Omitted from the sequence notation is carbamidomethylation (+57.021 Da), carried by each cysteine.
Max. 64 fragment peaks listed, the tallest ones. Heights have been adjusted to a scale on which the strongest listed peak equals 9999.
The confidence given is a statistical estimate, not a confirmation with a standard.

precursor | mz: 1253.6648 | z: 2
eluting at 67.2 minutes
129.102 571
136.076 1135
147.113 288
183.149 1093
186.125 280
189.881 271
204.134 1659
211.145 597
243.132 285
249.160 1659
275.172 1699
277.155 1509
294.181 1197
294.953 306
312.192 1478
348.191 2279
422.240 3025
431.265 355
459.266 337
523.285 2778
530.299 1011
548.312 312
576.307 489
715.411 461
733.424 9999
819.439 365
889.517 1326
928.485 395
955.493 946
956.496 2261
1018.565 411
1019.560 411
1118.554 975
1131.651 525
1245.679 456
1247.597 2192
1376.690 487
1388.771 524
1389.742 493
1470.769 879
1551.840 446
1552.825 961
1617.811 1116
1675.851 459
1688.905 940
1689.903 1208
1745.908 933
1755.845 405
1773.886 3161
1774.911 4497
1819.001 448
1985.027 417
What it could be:
  LYAVELEHYEKLEGVPLTFAGK (99%)
PTMs: none
Elemental formula: C118H180N26O34
Calculated mass: 2505.3155 Da
Mass error: -0.2 ppm
Bond coverage: 16 of 21
Protein: Proteasome subunit beta (prcB, P9WHT9)
Position in protein: 115-136
Protein's organism: Mycobacterium tuberculosis
Measured neutral mass: 2505.315 Da
Stretches of unproven order: L1-Y2, V4-E5, L6-E7, G14-V15, P16-L17
Peak assignments: y1 = 147.113, y2 = 204.134, y3 = 275.172, y4 = 422.240, y5 = 523.285, y7 = 733.424, y9 = 889.517, y10 = 1018.565, y11 = 1131.651, y13 = 1388.771, y14 = 1551.840, y15 = 1688.905, b2 = 277.155, b3 = 348.191, b5 = 576.307, b8 = 955.493, b9 = 1118.554, b10 = 1247.597, b13 = 1617.811, b15 = 1773.886, y1-18 = 129.102, y2-18 = 186.125, y7-18 = 715.411, b12-18 = 1470.769, a2 = 249.160, a5 = 548.312, a15 = 1745.908, internal PL-28 = 183.149, internal PL = 211.145, internal EL = 243.132, internal PLT-18 = 294.181, internal PLT = 312.192, internal PLTF = 459.266, internal PLTFA = 530.299, imm(Y) = 136.076, y10 isotope = 1019.560, y15 isotope = 1689.903, b15 isotope = 1774.911

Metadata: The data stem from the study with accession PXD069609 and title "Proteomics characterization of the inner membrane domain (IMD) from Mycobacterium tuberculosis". The sample was prepared from Mycobacterium tuberculosis TBR27. Sample conditions: material: inner membrane domain fraction; medium: Middlebrook 7H9 with OADC. Cleaved with trypsin. Instrument | Q Exactive.